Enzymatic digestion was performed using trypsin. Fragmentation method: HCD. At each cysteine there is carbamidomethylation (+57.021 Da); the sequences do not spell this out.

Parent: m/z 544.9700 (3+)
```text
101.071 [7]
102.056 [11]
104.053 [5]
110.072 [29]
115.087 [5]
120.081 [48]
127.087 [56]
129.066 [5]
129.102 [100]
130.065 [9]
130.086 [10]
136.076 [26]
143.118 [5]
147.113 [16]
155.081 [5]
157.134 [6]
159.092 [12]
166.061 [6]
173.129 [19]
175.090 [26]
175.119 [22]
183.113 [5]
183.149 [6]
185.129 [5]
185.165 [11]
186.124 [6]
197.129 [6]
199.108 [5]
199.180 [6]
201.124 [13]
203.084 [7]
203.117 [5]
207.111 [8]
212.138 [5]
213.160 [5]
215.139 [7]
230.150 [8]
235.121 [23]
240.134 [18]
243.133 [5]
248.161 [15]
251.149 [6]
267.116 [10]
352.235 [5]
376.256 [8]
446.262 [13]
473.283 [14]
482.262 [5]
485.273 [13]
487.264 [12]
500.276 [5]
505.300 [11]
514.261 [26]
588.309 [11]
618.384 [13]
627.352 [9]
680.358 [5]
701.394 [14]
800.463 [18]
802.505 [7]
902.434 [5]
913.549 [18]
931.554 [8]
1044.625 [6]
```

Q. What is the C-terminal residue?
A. Lysine, K.

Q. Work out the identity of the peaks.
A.
y_1	147.11
y_2	248.16
y_3	376.26
y_4	505.30
y_5	618.38
y_7	802.51
y_8	931.55
y_9	1044.63
b_2	203.08
b_8	902.43
y_1-18	129.10
y_1-17	130.09
y_2-18	230.15
a_2	175.09
imm(E)	102.06
imm(M)	104.05

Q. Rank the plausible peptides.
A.
#1 AMEEKLEALLEKTK, probability 99%

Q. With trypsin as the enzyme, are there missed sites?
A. Yes; the enzyme missed 2, after K5 and K12.